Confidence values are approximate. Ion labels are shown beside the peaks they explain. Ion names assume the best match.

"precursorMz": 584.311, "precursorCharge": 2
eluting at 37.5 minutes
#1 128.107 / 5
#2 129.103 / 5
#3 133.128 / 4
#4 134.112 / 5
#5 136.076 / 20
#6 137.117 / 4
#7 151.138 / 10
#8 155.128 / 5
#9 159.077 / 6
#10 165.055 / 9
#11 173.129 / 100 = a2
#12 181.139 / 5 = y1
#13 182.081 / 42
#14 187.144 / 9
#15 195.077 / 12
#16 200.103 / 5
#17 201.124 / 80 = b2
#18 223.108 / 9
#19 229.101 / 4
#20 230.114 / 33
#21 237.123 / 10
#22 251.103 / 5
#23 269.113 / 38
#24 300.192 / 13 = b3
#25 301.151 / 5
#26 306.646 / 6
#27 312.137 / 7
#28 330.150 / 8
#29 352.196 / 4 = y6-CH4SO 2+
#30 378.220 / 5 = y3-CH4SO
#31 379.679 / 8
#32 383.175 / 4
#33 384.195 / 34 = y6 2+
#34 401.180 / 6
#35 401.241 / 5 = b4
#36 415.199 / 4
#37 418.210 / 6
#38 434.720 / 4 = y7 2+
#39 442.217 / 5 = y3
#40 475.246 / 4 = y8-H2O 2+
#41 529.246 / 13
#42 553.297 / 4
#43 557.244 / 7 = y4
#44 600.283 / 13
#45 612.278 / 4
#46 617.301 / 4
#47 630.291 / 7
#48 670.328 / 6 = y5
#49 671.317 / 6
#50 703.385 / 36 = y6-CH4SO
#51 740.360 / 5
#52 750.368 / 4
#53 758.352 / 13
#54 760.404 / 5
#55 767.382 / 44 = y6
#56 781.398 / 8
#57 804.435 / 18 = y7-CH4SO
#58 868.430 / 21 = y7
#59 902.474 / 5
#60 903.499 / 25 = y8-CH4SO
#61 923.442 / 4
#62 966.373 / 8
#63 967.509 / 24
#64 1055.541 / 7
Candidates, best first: {"TVVTPLDM[Oxidation]NR[Label:13C(6)]": "99%"}
Theoretical neutral mass: 1166.6061 Da
Share of listed intensity explained: 49%
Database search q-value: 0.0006
Organism: Homo sapiens
Observed mass: 1166.607 Da
Order taken from the database: T1-V2, M8-N9

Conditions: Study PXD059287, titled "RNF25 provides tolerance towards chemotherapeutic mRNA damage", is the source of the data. The sample was obtained from Homo sapiens. SILAC HAP1 lysates (RIPA, 500 mM NaCl, sonication) pooled 1:1:1, acetone precipitated, trypsin digested; diGly antibody or TiO2 enrichment, SCX fractionation, StageTips; nanoLC C18 55 cm, DDA top15 HCD on Orbitrap. Conditions of this sample: strain: HAP1; material: cells; dose: 5 µM; time: 4 hours; extract: diGly (ubiquitin remnant) peptide enrichment. Protease for the digest: trypsin. Fragmentation was carried out by HCD, with Q Exactive Plus as the instrument.